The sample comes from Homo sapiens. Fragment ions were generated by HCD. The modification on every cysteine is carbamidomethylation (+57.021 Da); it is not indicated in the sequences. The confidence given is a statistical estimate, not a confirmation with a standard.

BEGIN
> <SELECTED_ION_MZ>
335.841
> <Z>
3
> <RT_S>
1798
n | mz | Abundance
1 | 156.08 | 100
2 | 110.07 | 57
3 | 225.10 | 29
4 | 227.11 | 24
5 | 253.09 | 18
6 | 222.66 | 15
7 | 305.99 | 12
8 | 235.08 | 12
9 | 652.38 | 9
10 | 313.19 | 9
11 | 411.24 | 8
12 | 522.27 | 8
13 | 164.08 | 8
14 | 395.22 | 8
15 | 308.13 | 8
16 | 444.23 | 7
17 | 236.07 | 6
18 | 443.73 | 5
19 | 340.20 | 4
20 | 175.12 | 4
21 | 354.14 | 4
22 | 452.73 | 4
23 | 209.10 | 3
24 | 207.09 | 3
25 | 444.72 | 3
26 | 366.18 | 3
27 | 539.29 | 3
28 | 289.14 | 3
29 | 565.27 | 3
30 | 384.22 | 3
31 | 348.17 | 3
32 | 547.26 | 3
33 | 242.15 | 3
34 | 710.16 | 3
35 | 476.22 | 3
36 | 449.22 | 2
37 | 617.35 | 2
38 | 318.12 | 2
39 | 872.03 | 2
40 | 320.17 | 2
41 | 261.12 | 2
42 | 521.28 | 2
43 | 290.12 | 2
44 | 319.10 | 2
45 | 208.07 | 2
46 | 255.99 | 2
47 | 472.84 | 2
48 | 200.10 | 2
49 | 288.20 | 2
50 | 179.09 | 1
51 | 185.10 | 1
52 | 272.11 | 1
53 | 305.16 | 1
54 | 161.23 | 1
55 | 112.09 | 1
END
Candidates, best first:
  TN[Deamidated]HIQALAH | 99%
Mods: deamidation on N2; From protein: Glucokinase regulatory protein (GCKR, Q14397); Residues: 430-438; Species: Homo sapiens
Marked peaks:
156.08	y(1)+
110.07	immonium H
225.10	int N[Deamidated]H-CO
227.11	y(2)+
253.09	int N[Deamidated]H
652.38	y(6)+
313.19	int IQA
411.24	y(4)+
522.27	y(5)-NH3+
395.22	y(7)++
340.20	y(3)+
354.14	b(3)+
452.73	y(8)++
209.10	y(2)-H2O+
366.18	int N[Deamidated]HI
539.29	y(5)+
289.14	b(5)-H2O++
384.22	int QALA
242.15	int IQ
449.22	b(4)-H2O+
200.10	int QA